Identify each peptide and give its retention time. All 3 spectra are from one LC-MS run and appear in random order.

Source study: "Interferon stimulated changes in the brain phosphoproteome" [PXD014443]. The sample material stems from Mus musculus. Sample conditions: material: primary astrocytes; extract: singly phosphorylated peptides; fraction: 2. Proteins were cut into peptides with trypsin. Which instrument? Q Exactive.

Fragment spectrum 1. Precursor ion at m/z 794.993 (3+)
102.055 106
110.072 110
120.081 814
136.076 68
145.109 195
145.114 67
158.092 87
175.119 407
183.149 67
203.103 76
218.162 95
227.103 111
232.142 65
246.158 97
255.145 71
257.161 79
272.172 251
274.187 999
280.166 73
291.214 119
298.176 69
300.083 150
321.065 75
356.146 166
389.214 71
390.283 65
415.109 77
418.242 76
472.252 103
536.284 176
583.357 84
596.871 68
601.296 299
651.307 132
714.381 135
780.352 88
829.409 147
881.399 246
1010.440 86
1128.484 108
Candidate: [iTRAQ4plex]-TPEELDDS[Phospho]DFETEDFDVR
ID confidence: very high
Could also be: nothing close
Identified fragments: 175.119 y1, 274.187 y2, 389.214 y3, 536.284 y4, 651.307 y5, 780.352 y6, 881.399 y7, 1010.440 y8, 246.158 b1, 472.252 b3, 601.296 b4, 714.381 b5, 829.409 b6, 158.092 y1-NH3, 257.161 y2-NH3, 1128.484 b9-H3PO4, 218.162 a1, 227.103 int. PE, 356.146 int. PEE, 102.055 imm(E), 120.081 imm(F), 145.109 cleaved tag
RT: 135.3 min

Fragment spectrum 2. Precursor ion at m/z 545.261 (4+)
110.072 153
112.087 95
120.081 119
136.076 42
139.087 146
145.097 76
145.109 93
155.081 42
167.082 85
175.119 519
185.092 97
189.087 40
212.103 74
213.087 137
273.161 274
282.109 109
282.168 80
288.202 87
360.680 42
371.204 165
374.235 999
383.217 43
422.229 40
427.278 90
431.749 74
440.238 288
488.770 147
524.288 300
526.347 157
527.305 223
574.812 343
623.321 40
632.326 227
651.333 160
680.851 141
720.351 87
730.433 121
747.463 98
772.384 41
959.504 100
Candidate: [iTRAQ4plex]-HTGPNS[Phospho]PDTANDGFVRLR
ID confidence: very high
Could also be: nothing close
Identified fragments: 175.119 y1, 288.202 y2, 747.463 y6, 374.235 y6²⁺, 431.749 y7²⁺, 488.770 y8²⁺, 524.288 y9²⁺, 574.812 y10²⁺, 632.326 y11²⁺, 680.851 y12²⁺, 282.168 b1, 383.217 b2, 440.238 b3, 651.333 b5, 427.278 y3-NH3, 526.347 y4-NH3, 730.433 y6-NH3, 959.504 y8-NH3, 623.321 y11-H2O²⁺, 772.384 y14-H3PO4²⁺, 422.229 b3-H2O, 720.351 b6-H3PO4, 360.680 b6-H3PO4²⁺, 155.081 int. GP, 185.092 int. PD-CO, 212.103 int. PN, 213.087 int. PD, 110.072 imm(H), 112.087 imm(R-NH3), 120.081 imm(F), 145.109 cleaved tag
RT: 81.2 min

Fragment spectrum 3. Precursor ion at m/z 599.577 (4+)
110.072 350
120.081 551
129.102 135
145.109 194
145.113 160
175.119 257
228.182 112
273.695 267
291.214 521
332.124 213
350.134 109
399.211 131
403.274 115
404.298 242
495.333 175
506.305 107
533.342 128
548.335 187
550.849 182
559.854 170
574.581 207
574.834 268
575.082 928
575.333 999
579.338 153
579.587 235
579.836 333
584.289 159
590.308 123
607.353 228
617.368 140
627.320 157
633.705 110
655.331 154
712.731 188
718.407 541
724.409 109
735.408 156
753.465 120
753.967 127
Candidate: [iTRAQ4plex]-ANS[Phospho]GQAHK[iTRAQ4plex]DEALK[iTRAQ4plex]ELK[iTRAQ4plex]
ID confidence: very high
Could also be: nothing close
Identified fragments: 291.214 y1, 404.298 y2, 533.342 y3, 403.274 y4²⁺, 495.333 y6²⁺, 559.854 y7²⁺, 617.368 y8²⁺, 753.465 y9²⁺, 548.335 y10³⁺, 633.705 y13³⁺, 550.849 y7-H2O²⁺, 399.211 b3-H3PO4, 584.289 b5-H3PO4, 655.331 b6-H3PO4, 590.308 b9-H3PO4²⁺, 575.082 p-H3PO4⁴⁺, 110.072 imm(H), 145.109 cleaved tag, 575.333 p-H3PO4⁴⁺ iso1, 753.967 y9²⁺ iso1
RT: 67.1 min